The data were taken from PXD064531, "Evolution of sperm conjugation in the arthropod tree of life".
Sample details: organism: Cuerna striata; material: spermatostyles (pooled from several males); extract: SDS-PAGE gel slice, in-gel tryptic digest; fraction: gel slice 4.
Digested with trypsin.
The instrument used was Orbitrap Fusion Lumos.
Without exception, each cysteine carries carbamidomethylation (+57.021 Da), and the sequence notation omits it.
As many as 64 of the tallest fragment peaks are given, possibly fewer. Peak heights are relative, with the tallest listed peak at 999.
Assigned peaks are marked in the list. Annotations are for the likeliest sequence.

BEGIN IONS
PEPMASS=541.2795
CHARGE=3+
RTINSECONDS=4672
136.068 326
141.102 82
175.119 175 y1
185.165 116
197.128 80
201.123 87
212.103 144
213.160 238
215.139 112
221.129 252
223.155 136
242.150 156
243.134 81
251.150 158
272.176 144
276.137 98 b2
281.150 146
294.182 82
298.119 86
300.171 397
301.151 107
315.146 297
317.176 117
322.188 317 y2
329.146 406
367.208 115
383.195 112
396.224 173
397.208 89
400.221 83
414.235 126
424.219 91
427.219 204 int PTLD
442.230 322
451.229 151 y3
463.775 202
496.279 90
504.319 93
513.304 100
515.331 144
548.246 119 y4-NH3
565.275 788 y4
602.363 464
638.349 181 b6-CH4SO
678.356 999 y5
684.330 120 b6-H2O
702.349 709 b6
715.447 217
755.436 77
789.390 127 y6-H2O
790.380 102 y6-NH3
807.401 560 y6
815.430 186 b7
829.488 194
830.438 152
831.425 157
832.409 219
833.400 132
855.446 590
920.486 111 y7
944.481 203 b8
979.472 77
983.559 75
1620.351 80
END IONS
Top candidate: M[+15.9949]KPTLDLELNEFR
ID confidence: almost certain, 99%
Alternatives: none
Modifications: oxidation on M1
Molecular formula: C71H116N18O23S
Precursor mass error: -0.9 ppm
Explained intensity: 39%
Neutral mass: 1620.817 Da
Order taken from the database: M1-K2, P3-D6